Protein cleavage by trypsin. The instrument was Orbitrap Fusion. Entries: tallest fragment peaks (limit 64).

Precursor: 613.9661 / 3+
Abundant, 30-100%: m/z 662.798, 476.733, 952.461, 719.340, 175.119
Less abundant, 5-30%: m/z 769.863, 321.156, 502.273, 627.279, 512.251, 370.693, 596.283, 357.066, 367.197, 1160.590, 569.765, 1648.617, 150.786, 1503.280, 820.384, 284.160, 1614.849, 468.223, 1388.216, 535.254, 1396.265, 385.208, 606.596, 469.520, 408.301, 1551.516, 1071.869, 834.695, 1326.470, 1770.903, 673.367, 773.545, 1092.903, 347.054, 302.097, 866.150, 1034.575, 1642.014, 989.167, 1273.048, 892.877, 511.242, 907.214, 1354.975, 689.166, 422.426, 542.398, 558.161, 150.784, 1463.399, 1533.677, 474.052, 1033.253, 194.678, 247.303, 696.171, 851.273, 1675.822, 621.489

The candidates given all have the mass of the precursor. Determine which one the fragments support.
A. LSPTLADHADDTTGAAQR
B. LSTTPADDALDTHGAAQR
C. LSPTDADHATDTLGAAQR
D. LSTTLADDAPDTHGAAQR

LSTTLADDAPDTHGAAQR, listed as D.

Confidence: 99%
Peaks accounted for: 175.119 = y1+, 284.160 = b3-H2O+, 302.097 = int. ADD, 370.693 = y7++, 385.208 = b4-H2O+, 468.223 = y9-NH3++, 476.733 = y9++, 502.273 = y5+, 512.251 = y10++, 569.765 = y11++, 627.279 = y12++, 662.798 = y13++, 719.340 = y14++, 769.863 = y15++, 820.384 = y16++, 952.461 = y9+